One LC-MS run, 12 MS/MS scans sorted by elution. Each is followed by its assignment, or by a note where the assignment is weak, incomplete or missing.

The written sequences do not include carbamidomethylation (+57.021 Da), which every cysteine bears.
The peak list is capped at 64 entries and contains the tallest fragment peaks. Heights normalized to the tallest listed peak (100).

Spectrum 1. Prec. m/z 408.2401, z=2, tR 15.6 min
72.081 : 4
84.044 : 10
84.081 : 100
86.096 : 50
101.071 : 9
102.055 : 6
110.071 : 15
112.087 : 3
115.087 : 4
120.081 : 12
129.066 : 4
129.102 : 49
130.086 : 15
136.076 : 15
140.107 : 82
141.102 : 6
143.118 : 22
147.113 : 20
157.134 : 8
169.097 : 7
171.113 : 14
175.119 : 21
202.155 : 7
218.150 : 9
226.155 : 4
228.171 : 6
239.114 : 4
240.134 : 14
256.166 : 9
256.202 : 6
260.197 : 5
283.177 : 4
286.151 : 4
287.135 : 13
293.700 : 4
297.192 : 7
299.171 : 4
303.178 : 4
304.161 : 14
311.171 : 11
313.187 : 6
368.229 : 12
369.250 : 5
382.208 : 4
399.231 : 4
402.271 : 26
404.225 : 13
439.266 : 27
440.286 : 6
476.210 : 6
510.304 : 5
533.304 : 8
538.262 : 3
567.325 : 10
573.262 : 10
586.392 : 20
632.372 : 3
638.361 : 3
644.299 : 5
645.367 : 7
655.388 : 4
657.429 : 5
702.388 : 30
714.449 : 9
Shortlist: {"IGGK(prop)GTAR": "possible, 50%", "IGKNVER": "unlikely, 5%", "anything else": "possible, 45%"}
Another sequence also explains some of the peaks.
Assigned peaks (first sequence):
* 175.119 = y1+ +R
* 404.225 = y4+ +GTA
* 645.367 = y6+ +GK(prop)
* 702.388 = y7+ +G
* 171.113 = b2+ +IG
* 143.118 = a2+
* 399.231 = parent-H2O++
* 86.096 = immonium L/I
* 112.087 = immonium R-NH3

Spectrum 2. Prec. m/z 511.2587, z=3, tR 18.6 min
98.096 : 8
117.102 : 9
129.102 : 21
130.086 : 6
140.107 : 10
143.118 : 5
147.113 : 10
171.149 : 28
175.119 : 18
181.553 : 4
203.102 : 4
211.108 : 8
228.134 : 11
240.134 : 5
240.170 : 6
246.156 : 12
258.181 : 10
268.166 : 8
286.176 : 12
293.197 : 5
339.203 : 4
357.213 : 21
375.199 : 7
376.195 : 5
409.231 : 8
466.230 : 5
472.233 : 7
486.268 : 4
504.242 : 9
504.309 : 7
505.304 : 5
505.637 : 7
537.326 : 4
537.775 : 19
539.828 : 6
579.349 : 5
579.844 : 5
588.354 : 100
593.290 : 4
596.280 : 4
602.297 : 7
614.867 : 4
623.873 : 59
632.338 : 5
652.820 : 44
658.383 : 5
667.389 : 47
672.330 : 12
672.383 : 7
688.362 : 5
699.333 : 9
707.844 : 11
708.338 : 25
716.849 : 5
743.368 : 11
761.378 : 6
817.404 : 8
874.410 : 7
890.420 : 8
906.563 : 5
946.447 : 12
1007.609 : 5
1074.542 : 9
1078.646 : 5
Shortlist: {"VQTEK(prop)EEKEEAR": "likely, 80%", "VQTEKEEK(prop)EEAR": "unlikely, 10%"}
Same sequence; the site is what is uncertain.
Assigned peaks (first sequence):
* 175.119 = y1+ +R
* 246.156 = y2+ +A
* 375.199 = y3+ +E
* 504.242 = y4+ +E
* 632.338 = y5+ +K
* 761.378 = y6+ +E
* 890.420 = y7+ +E
* 1074.542 = y8+ +K(prop)
* 537.775 = y8++
* 602.297 = y9++ +E
* 652.820 = y10++ +T
* 716.849 = y11++ +Q
* 228.134 = b2+ +VQ
* 743.368 = y6-H2O+
* 593.290 = y9-H2O++
* 707.844 = y11-H2O++
* 708.338 = y11-NH3++
* 211.108 = b2-NH3+

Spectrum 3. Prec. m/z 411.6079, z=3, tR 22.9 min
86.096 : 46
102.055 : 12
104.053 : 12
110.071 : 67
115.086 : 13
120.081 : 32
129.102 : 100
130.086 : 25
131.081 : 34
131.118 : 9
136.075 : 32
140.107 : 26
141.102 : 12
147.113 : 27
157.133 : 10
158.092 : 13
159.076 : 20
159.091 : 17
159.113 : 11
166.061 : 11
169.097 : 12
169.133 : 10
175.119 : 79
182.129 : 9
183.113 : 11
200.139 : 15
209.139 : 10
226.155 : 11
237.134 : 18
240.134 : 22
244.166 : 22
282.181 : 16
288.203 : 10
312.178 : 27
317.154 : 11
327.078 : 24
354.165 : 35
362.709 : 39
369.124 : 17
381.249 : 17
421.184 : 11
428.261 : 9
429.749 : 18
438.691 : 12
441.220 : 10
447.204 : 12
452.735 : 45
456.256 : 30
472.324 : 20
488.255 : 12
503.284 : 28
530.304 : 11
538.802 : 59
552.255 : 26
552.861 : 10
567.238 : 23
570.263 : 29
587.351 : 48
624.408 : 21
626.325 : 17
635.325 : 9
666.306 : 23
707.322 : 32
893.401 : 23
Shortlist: {"KPAALKPK(prop)VPK": "unlikely, 25%", "K(prop)PAALKPKVPK": "unlikely, 10%", "anything else": "likely, 65%"}
Same sequence; the site is what is uncertain.
Assigned peaks (first sequence):
* 147.113 = y1+ +K
* 244.166 = y2+ +P
* 624.408 = y5+ +PK(prop)V
* 552.861 = y10++
* 226.155 = b2+ +KP
* 129.102 = y1-H2O+
* 130.086 = y1-NH3+
* 86.096 = immonium L/I

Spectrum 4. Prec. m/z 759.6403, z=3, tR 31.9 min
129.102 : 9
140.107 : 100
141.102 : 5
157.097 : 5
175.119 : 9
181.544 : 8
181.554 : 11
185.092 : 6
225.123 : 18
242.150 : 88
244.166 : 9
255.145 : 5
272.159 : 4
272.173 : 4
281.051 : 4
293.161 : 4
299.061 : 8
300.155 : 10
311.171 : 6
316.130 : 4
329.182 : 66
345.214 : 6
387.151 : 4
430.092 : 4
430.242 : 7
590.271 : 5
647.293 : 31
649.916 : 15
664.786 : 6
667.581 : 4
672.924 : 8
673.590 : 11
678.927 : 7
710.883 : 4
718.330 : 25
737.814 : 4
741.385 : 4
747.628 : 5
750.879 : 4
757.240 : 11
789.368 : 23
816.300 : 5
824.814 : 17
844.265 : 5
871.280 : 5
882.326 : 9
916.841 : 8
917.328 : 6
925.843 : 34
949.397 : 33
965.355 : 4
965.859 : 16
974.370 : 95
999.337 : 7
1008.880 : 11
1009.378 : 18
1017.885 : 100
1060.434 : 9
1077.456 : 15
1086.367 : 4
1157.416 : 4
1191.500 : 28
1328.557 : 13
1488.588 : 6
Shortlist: {"GK(prop)SPSDCCHNQCAAGCTGPR picked at isotope +1": "probable, 90%"}
Assigned peaks:
* 175.119 = y1+ +R
* 272.173 = y2+ +P
* 430.242 = y4+ +TG
* 590.271 = y5+ +C
* 647.293 = y6+ +G
* 718.330 = y7+ +A
* 789.368 = y8+ +A
* 949.397 = y9+ +C
* 1077.456 = y10+ +Q
* 1191.500 = y11+ +N
* 1328.557 = y12+ +H
* 664.786 = y12++
* 1488.588 = y13+ +C
* 824.814 = y14++ +C
* 882.326 = y15++ +D
* 925.843 = y16++ +S
* 649.916 = y17+++ +P
* 1017.885 = y18++ +S
* 678.927 = y18+++
* 242.150 = b2+ +GK(prop)
* 329.182 = b3+ +S
* 974.370 = b17++
* 255.145 = y2-NH3+
* 1060.434 = y10-NH3+
* 816.300 = y14-NH3++
* 916.841 = y16-H2O++
* 917.328 = y16-NH3++
* 1008.880 = y18-H2O++
* 1009.378 = y18-NH3++
* 225.123 = b2-NH3+
* 311.171 = b3-H2O+
* 965.355 = b17-H2O++
* 965.859 = b17-NH3++
* 157.097 = internal SP-CO
* 185.092 = internal SP
* 244.166 = internal K(prop)S-CO
* 272.159 = internal K(prop)S
* 387.151 = internal SPSD
* 757.240 = internal PSDCCH

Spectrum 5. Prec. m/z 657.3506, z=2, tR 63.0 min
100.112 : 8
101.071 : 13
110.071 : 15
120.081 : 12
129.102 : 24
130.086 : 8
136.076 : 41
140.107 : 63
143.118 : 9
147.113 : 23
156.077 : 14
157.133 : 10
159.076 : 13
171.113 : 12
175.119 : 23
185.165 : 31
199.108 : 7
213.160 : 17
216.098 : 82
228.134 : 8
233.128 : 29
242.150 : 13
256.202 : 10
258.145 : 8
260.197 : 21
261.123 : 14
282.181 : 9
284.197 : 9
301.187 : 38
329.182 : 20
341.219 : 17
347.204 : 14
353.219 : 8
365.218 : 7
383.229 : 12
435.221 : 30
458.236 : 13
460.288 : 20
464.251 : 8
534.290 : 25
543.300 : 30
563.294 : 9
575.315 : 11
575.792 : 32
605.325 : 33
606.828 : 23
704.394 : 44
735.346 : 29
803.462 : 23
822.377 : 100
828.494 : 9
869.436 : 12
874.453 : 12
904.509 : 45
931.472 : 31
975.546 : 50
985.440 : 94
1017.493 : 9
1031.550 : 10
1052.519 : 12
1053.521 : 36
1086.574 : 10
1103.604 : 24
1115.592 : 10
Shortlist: {"TPK(prop)GPSSVEDIK": "possible, 40%", "anything else": "possible, 60%"}
Assigned peaks:
* 147.113 = y1+ +K
* 260.197 = y2+ +I
* 874.453 = y8+
* 931.472 = y9+ +G
* 1115.592 = y10+ +K(prop)
* 606.828 = y11++ +P
* 199.108 = b2+ +TP
* 383.229 = b3+ +K(prop)
* 129.102 = y1-H2O+
* 130.086 = y1-NH3+
* 365.218 = b3-H2O+
* 171.113 = a2+

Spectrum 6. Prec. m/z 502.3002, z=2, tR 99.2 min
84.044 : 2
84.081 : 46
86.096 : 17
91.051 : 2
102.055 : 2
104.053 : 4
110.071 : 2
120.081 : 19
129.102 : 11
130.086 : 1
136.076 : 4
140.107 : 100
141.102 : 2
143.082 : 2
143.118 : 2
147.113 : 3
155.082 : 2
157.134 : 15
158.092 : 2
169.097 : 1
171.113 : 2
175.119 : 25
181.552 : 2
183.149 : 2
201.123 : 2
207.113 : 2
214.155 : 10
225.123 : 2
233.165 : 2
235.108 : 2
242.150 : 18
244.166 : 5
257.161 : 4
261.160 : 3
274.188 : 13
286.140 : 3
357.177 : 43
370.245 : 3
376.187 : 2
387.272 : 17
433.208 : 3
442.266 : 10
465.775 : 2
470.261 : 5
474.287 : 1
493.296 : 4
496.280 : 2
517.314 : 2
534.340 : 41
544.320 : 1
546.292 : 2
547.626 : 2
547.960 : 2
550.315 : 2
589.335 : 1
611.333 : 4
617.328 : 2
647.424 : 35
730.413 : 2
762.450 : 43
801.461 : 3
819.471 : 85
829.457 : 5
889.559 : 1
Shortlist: {"K(prop)GDIFLVR": "probable, 85%", "anything else": "unlikely, 15%"}
Assigned peaks:
* 175.119 = y1+ +R
* 274.188 = y2+ +V
* 387.272 = y3+ +L
* 534.340 = y4+ +F
* 647.424 = y5+ +I
* 762.450 = y6+ +D
* 819.471 = y7+ +G
* 242.150 = b2+ +K(prop)G
* 357.177 = b3+ +D
* 470.261 = b4+ +I
* 617.328 = b5+ +F
* 730.413 = b6+ +L
* 158.092 = y1-NH3+
* 257.161 = y2-NH3+
* 370.245 = y3-NH3+
* 517.314 = y4-NH3+
* 801.461 = y7-H2O+
* 225.123 = b2-NH3+
* 157.134 = a1+
* 214.155 = a2+
* 442.266 = a4+
* 589.335 = a5+
* 493.296 = parent-H2O++
* 233.165 = internal IF-CO
* 261.160 = internal IF
* 286.140 = internal GDI
* 376.187 = internal DIF
* 433.208 = internal GDIF
* 86.096 = immonium L/I
* 120.081 = immonium F

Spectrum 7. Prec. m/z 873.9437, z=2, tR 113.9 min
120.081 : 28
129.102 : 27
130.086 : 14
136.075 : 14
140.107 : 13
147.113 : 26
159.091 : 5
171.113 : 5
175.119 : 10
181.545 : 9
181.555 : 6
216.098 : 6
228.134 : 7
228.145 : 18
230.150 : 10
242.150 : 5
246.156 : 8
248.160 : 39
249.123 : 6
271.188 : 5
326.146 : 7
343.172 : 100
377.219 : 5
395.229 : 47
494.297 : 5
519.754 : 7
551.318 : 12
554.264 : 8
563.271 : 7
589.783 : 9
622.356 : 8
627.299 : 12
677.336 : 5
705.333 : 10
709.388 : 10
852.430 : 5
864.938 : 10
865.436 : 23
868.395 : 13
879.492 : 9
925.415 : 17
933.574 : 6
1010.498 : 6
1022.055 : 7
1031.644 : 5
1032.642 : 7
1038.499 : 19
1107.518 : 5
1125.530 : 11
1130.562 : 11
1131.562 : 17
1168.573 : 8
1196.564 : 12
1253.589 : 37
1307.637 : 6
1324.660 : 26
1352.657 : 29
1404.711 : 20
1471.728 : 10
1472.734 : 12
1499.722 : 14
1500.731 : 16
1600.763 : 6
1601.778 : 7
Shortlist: {"RAN(deam)NTFYGLSAGVFTK": "confident, 98%"}
Assigned peaks:
* 147.113 = y1+ +K
* 248.160 = y2+ +T
* 395.229 = y3+ +F
* 494.297 = y4+ +V
* 551.318 = y5+ +G
* 622.356 = y6+ +A
* 709.388 = y7+ +S
* 879.492 = y9+ +GL
* 1404.711 = y13+
* 228.145 = b2+ +RA
* 343.172 = b3+ +N(deam)
* 705.333 = b6+ +NTF
* 868.395 = b7+ +Y
* 925.415 = b8+ +G
* 1038.499 = b9+ +L
* 519.754 = b9++
* 1125.530 = b10+ +S
* 563.271 = b10++
* 1196.564 = b11+ +A
* 1253.589 = b12+ +G
* 627.299 = b12++
* 1352.657 = b13+ +V
* 1499.722 = b14+ +F
* 1600.763 = b15+ +T
* 129.102 = y1-H2O+
* 130.086 = y1-NH3+
* 230.150 = y2-H2O+
* 377.219 = y3-H2O+
* 326.146 = b3-NH3+
* 1107.518 = b10-H2O+
* 554.264 = b10-H2O++
* 589.783 = b11-H2O++
* 677.336 = a6+
* 1010.498 = a9+
* 1168.573 = a11+
* 1324.660 = a13+
* 1471.728 = a14+
* 864.938 = parent-H2O++
* 865.436 = parent-NH3++
* 171.113 = internal GL
* 216.098 = internal NT
* 228.134 = internal AGV
* 249.123 = internal TF
* 120.081 = immonium F
* 136.075 = immonium Y
* 1472.734 = a14+ isotope
* 1500.731 = b14+ isotope
* 1601.778 = b15+ isotope

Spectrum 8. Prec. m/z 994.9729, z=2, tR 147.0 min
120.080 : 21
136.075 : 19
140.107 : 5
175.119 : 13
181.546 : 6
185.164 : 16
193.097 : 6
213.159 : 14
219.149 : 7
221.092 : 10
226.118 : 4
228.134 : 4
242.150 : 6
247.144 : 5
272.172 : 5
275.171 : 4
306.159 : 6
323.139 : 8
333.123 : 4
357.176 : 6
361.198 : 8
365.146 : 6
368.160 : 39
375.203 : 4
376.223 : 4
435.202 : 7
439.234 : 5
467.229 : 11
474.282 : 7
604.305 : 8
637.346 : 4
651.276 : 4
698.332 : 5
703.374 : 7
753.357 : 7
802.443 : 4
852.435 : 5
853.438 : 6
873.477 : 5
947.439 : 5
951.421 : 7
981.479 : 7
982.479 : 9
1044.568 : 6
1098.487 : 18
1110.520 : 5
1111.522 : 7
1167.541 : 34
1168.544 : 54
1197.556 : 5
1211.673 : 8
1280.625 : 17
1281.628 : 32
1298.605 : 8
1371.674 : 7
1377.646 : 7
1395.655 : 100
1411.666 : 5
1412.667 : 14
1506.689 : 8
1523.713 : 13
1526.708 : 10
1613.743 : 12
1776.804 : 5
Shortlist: {"VLYSN(deam)MLGEENTYLWR": "confident, 98%"}
Assigned peaks:
* 175.119 = y1+ +R
* 361.198 = y2+ +W
* 474.282 = y3+ +L
* 637.346 = y4+ +Y
* 852.435 = y6+ +NT
* 981.479 = y7+ +E
* 1110.520 = y8+ +E
* 1167.541 = y9+ +G
* 1280.625 = y10+ +L
* 1411.666 = y11+ +M
* 213.159 = b2+ +VL
* 376.223 = b3+ +Y
* 185.164 = a2+
* 136.075 = immonium Y
* 982.479 = y7+ isotope

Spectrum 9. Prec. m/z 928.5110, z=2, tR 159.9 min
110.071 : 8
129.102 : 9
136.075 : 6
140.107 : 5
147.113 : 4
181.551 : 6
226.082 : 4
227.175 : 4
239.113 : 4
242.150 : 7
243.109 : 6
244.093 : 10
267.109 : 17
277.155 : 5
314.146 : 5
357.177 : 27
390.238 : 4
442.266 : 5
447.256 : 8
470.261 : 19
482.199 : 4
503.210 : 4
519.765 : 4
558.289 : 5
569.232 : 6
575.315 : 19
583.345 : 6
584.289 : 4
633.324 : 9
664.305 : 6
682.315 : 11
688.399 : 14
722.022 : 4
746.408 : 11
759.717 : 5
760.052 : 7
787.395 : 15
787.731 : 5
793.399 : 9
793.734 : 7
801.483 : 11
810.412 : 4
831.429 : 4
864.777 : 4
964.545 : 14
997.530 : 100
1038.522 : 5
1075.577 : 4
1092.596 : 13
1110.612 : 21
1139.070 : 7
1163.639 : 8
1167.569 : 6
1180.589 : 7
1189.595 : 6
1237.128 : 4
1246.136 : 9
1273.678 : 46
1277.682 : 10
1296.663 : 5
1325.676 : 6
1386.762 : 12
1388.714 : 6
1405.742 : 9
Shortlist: {"LDQLIYIPLPDEK(prop)SR": "probable, 90%"}
Assigned peaks:
* 575.315 = y4+
* 787.395 = y6+ +PD
* 997.530 = y8+ +PL
* 1110.612 = y9+ +I
* 1273.678 = y10+ +Y
* 1386.762 = y11+ +I
* 357.177 = b3+ +LDQ
* 470.261 = b4+ +L
* 583.345 = b5+ +I
* 746.408 = b6+ +Y
* 558.289 = y4-NH3+
* 1092.596 = y9-H2O+
* 442.266 = a4+
* 227.175 = internal LI
* 242.150 = internal QL
* 244.093 = internal DQ
* 277.155 = internal IY
* 390.238 = internal LIY
* 136.075 = immonium Y

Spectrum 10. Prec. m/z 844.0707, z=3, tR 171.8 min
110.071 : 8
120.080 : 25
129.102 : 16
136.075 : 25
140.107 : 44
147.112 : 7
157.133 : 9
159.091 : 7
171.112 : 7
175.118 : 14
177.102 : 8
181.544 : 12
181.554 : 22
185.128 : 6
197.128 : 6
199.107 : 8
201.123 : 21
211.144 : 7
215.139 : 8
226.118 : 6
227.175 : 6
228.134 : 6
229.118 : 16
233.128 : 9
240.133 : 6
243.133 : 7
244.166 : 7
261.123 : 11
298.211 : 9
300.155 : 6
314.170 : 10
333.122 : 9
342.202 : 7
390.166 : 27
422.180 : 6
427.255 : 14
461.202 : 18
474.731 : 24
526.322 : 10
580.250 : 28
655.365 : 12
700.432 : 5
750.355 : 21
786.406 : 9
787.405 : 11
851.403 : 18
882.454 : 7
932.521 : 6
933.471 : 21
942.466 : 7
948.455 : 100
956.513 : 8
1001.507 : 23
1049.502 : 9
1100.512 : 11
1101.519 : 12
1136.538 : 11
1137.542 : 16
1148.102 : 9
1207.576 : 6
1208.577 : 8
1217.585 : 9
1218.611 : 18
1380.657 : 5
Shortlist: {"DILK(prop)EMFPYEASTPTGISASCR picked at isotope +1": "probable, 90%"}
Assigned peaks:
* 175.118 = y1+ +R
* 422.180 = y3+ +SC
* 580.250 = y5+ +SA
* 750.355 = y7+ +GI
* 851.403 = y8+ +T
* 948.455 = y9+ +P
* 474.731 = y9++
* 1049.502 = y10+ +T
* 1136.538 = y11+ +S
* 1207.576 = y12+ +A
* 229.118 = b2+ +DI
* 342.202 = b3+ +L
* 526.322 = b4+ +K(prop)
* 655.365 = b5+ +E
* 786.406 = b6+ +M
* 933.471 = b7+ +F
* 201.123 = a2+
* 171.112 = internal GI
* 199.107 = internal TP
* 227.175 = internal IL
* 233.128 = internal PY-CO
* 261.123 = internal PY
* 298.211 = internal LK(prop)
* 300.155 = internal TPT
* 314.170 = internal K(prop)E
* 390.166 = internal PYE
* 427.255 = internal LK(prop)E
* 461.202 = internal PYEA
* 120.080 = immonium F
* 136.075 = immonium Y
* 787.405 = b6+ isotope
* 1137.542 = y11+ isotope
* 1208.577 = y12+ isotope

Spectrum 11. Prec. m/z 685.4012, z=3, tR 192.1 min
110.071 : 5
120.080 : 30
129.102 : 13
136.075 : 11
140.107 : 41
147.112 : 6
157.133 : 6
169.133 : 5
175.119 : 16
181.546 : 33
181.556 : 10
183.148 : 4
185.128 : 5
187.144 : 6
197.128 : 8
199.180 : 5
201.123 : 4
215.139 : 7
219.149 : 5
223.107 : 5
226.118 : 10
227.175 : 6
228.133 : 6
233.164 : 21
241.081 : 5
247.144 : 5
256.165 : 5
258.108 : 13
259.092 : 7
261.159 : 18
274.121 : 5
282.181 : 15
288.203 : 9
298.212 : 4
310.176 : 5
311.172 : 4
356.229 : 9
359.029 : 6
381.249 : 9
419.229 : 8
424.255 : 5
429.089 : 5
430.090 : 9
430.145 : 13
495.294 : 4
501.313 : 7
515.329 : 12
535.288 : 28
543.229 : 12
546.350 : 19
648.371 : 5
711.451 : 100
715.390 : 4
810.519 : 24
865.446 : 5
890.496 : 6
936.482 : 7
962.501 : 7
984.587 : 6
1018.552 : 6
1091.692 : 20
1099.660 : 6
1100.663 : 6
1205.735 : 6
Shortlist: {"LFLTMEINPK(prop)VPVNLLR picked at isotope +1": "probable, 90%"}
Assigned peaks:
* 175.119 = y1+ +R
* 288.203 = y2+ +L
* 515.329 = y4+ +NL
* 711.451 = y6+ +PV
* 356.229 = y6++
* 810.519 = y7+ +V
* 1091.692 = y9+ +PK(prop)
* 546.350 = y9++
* 1205.735 = y10+ +N
* 261.159 = b2+ +LF
* 962.501 = b8+
* 233.164 = a2+
* 169.133 = internal VP-CO
* 187.144 = internal LT-CO
* 197.128 = internal VP
* 199.180 = internal LL-CO
* 215.139 = internal LT
* 227.175 = internal LL
* 228.133 = internal IN
* 282.181 = internal PK(prop)
* 311.172 = internal PVN
* 381.249 = internal PK(prop)V
* 424.255 = internal PVNL
* 495.294 = internal NPK(prop)V
* 120.080 = immonium F

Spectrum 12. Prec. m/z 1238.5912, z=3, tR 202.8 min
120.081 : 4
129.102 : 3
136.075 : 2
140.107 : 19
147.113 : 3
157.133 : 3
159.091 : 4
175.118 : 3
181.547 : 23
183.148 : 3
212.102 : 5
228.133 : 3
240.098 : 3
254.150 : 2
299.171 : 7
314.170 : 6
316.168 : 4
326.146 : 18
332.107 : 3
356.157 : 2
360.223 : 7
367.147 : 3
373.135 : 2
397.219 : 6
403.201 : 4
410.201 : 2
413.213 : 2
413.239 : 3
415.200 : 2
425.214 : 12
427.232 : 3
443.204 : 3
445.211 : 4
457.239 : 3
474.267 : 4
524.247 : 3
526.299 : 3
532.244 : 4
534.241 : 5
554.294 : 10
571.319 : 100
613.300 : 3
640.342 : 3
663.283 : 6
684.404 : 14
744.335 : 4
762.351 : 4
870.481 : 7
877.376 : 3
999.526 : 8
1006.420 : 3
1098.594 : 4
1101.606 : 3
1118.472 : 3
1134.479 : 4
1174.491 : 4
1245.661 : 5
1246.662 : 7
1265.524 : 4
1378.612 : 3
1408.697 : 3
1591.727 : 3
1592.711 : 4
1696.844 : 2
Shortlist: {"MSMK(prop)EVDEQMLNVQNK(prop)NSSYFVEWIPNNVK": "probable, 90%"}
Assigned peaks:
* 147.113 = y1+ +K
* 360.223 = y3+ +NV
* 474.267 = y4+ +N
* 571.319 = y5+ +P
* 684.404 = y6+ +I
* 870.481 = y7+ +W
* 999.526 = y8+ +E
* 1098.594 = y9+ +V
* 1245.661 = y10+ +F
* 1696.844 = y14+
* 534.241 = b4+
* 663.283 = b5+ +E
* 762.351 = b6+ +V
* 877.376 = b7+ +D
* 1006.420 = b8+ +E
* 1134.479 = b9+ +Q
* 1265.524 = b10+ +M
* 1378.612 = b11+ +L
* 1591.727 = b13+ +NV
* 129.102 = y1-H2O+
* 457.239 = y4-NH3+
* 554.294 = y5-NH3+
* 427.232 = y7-NH3++
* 332.107 = b3-H2O+
* 744.335 = b6-H2O+
* 212.102 = internal PN
* 228.133 = internal LN
* 299.171 = internal NK(prop)
* 314.170 = internal K(prop)E
* 316.168 = internal MK(prop)
* 326.146 = internal PNN
* 373.135 = internal DEQ
* 403.201 = internal SMK(prop)
* 413.213 = internal NK(prop)N
* 413.239 = internal K(prop)EV
* 415.200 = internal VEW
* 425.214 = internal PNNV
* 445.211 = internal MK(prop)E
* 526.299 = internal VQNK(prop)
* 532.244 = internal SMK(prop)E
* 120.081 = immonium F
* 136.075 = immonium Y
* 159.091 = immonium W
* 1246.662 = y10+ isotope

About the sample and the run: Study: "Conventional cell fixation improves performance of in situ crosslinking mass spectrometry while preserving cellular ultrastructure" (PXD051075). Organisms in this study: Escherichia coli and Homo sapiens. The study tests whether pre-fixing cells with 4% formaldehyde, optionally followed by Triton X-100 permeabilization, preserves cell structure and improves in situ protein labeling and crosslinking for crosslinking mass spectrometry. These runs are monovalent NHS-ester labeling experiments in A549 lung carcinoma cells, comparing live cells with formaldehyde-fixed and fixed plus permeabilized cells, to measure the percent of the proteome labeled. Digestion of the proteins employed trypsin. Acquired on Orbitrap Eclipse with HCD.